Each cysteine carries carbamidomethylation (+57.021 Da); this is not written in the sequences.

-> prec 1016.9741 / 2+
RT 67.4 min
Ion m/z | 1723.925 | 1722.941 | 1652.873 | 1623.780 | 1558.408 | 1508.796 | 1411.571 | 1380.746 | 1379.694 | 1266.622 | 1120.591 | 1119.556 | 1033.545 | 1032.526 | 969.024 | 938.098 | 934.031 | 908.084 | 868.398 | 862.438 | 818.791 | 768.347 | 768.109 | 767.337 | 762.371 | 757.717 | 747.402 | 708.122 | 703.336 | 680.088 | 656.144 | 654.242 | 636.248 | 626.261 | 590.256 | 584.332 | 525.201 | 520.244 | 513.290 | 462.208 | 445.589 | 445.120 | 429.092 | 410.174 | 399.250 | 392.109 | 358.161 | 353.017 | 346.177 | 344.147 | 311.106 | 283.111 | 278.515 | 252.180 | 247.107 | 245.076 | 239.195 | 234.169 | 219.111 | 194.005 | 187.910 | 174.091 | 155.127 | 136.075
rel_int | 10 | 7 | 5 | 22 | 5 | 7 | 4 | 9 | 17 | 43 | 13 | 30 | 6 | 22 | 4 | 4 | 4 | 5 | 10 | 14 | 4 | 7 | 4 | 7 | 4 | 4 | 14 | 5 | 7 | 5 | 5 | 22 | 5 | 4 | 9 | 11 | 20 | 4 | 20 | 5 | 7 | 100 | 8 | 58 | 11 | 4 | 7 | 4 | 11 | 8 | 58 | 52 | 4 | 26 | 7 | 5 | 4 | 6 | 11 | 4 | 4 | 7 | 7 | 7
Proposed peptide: M(ox)YVDEIFSGLDYANFPK(+8) (near certain, 99%)
Molecular formula: C88[13C]6H133N17[15N]2O29S
Share of listed intensity explained: 59%
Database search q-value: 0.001
Taxon: Escherichia coli
Observed mass: 2031.934 Da
Annotated peaks: 410.174 (b3), 311.106 (b2), 283.111 (a2), 1266.622 (y11), 1119.556 (y10), 252.180 (y2), 1032.526 (y9), 1623.780 (y14), 654.242 (b5), 513.290 (y4), 525.201 (b4), 1379.694 (y12), 747.402 (y6), 346.177 (b3-64), 399.250 (y3), 584.332 (y5), 344.147 (VDE internal), 247.107 (b2-64), 358.161 (DEI internal), 767.337 (b6), 155.127 (y1), 136.075 (Imm-Y), 234.169 (y2-18), 245.076 (DE internal)

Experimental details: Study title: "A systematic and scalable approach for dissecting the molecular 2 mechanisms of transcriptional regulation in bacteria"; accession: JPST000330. organism=Escherichia coli. SILAC-labelled E. coli lysates were enriched for proteins binding immobilised promoter DNA versus scrambled DNA, digested and analysed by LC-MS/MS on an LTQ Orbitrap Elite. The protease used was trypsin. Data were collected with HCD fragmentation on LTQ Orbitrap Elite.